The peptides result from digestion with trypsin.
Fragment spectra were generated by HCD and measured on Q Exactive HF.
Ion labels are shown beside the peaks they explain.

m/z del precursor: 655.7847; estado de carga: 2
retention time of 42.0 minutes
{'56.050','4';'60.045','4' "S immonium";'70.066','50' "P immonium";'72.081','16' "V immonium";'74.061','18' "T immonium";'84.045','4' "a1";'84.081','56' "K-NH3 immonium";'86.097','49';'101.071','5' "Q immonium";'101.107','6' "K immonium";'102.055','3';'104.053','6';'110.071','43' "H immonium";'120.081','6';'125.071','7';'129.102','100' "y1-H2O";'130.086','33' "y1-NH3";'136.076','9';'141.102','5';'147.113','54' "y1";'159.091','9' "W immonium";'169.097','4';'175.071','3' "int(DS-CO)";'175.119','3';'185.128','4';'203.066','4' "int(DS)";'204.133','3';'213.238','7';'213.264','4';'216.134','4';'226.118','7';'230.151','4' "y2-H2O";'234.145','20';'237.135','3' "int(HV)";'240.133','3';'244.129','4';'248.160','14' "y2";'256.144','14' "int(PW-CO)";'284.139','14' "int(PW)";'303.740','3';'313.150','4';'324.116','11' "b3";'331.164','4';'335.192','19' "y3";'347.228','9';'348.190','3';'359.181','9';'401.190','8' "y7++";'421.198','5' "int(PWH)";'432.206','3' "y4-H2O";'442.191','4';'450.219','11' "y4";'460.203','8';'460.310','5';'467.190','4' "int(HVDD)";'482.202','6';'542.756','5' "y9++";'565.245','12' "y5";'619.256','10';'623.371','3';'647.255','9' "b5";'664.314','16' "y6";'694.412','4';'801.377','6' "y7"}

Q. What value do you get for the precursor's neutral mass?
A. The calculation (m/z − 1.00728) × 2 returns 1309.555 Da.

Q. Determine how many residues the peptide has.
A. Residue count: 11.

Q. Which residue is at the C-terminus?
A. K, lysine.

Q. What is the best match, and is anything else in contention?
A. (pyro)-QDPWHVDDSTK (0.99)

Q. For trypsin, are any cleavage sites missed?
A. No.

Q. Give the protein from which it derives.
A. Peptide deformylase (def, A0A3F3GWE4), residues 180 to 190.

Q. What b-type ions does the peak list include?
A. b3 and b5.